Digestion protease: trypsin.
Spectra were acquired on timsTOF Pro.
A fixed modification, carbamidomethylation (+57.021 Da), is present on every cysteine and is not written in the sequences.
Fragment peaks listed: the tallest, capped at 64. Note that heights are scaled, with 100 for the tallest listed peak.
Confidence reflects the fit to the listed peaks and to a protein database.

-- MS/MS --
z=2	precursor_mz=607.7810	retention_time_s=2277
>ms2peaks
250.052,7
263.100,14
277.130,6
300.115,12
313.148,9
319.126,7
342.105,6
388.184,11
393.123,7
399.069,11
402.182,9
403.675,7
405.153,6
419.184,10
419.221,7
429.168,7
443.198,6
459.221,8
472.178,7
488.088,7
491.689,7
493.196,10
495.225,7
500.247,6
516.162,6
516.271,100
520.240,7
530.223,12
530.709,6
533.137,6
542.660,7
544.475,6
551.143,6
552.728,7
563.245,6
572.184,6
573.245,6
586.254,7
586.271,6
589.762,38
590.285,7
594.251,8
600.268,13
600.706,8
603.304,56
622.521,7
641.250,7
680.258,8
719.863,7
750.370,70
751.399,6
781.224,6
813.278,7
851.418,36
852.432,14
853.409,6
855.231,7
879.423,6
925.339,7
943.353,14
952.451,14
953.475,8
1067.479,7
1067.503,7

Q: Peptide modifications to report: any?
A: None.

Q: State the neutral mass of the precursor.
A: A neutral mass of 1213.547 Da follows from (m/z − 1.00728) × 2.

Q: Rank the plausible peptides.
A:
  FDTTFSPNTGK, 99%

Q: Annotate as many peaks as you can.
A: 419.22 y4; 516.27 y5; 603.30 y6; 750.37 y7; 851.42 y8; 263.10 b2; 594.25 b5-H2O; 313.15 internal PNT

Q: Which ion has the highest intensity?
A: Peak m/z 516.271 -> y5: the last 5 residues (PNTGK), charge 1+.

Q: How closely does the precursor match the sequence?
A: The computed m/z is 607.7880; the error is therefore -11.6 ppm.